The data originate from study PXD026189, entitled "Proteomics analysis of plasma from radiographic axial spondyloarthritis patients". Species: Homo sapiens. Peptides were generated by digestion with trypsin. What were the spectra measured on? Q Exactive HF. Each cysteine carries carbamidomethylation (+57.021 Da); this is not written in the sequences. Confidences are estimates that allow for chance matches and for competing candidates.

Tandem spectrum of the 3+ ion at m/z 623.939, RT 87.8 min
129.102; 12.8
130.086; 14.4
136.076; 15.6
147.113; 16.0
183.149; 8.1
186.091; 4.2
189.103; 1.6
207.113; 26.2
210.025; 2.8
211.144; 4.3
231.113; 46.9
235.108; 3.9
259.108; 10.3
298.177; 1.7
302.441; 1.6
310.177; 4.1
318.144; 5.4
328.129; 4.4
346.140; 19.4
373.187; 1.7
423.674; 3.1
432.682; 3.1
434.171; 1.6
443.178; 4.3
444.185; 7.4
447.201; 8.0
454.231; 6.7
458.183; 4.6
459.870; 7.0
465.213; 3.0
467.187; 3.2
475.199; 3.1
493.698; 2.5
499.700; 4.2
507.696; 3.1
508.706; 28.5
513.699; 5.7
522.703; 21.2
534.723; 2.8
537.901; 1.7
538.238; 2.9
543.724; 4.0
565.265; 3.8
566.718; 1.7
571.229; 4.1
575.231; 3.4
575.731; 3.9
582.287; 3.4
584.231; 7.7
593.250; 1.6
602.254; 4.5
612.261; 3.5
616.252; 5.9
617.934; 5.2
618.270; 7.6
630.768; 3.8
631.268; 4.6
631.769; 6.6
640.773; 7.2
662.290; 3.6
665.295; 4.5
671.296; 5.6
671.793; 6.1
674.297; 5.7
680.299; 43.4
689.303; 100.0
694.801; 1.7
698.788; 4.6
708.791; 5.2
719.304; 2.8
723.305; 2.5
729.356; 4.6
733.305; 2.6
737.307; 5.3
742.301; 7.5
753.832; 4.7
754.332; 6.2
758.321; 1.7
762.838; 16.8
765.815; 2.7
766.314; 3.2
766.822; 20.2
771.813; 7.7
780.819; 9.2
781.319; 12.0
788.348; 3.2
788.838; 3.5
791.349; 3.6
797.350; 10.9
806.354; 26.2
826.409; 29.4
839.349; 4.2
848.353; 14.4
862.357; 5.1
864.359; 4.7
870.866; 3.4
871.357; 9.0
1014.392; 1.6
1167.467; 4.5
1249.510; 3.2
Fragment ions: 129.102 = y1-H2O, 130.086 = y1-NH3, 136.076 = Imm-Y, 147.113 = y1, 443.178 = b4, 475.199 = y4-H2O, 616.252 = b10-H2O++, 617.934 = precursor-H2O+++, 618.270 = precursor-NH3+++, 680.299 = b11-H2O++, 689.303 = b11++, 753.832 = b12++, 754.332 = b12++ isotope, 781.319 = y6, 797.350 = b7, 862.357 = b14++, 1249.510 = b10
Best hit: M[Oxidation]HTGEKPYECKECGK, 25%; AHM[Oxidation]EKKPYECSECGK, 10%; other, 65%
Different peptides fit this precursor.
Measured neutral mass: 1868.795 Da